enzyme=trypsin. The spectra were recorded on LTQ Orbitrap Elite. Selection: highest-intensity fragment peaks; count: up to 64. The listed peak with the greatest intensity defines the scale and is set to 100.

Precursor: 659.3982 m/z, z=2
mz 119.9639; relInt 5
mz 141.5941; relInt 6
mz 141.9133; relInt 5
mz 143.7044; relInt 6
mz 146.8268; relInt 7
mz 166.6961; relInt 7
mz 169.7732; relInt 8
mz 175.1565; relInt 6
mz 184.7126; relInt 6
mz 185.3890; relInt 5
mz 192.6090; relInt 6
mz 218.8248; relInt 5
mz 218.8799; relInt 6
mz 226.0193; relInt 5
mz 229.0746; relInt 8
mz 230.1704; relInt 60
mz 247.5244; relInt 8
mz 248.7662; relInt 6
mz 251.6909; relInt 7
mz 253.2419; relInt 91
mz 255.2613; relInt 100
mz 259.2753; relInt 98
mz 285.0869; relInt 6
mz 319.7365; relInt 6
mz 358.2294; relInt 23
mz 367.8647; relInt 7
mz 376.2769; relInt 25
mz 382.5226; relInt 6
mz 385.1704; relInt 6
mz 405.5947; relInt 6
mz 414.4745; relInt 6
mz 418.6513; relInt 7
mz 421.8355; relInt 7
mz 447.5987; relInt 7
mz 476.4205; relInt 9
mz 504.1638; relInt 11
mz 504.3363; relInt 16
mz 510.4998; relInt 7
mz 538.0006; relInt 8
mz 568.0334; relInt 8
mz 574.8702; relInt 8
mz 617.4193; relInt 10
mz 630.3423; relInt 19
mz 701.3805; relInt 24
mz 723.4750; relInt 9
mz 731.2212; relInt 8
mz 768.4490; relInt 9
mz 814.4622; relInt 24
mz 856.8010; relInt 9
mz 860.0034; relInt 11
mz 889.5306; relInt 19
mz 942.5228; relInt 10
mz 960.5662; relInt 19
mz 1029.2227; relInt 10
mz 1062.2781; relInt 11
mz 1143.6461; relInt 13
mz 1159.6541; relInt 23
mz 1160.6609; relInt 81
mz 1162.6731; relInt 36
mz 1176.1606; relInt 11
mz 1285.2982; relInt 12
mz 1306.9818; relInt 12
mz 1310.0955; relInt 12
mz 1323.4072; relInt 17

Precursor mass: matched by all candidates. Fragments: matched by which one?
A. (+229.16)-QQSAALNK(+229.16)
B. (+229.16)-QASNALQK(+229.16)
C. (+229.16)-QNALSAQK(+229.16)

B
How many b and y ions match? 4 for A, 10 for B and 6 for C.

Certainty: 99%
Matched peaks:
230.1704  cleaved tag
376.2769  y1
814.4622  b6
701.3805  b5
358.2294  b1
630.3423  b4
960.5662  y7
889.5306  y6
504.3363  y2
942.5228  b7
617.4193  y3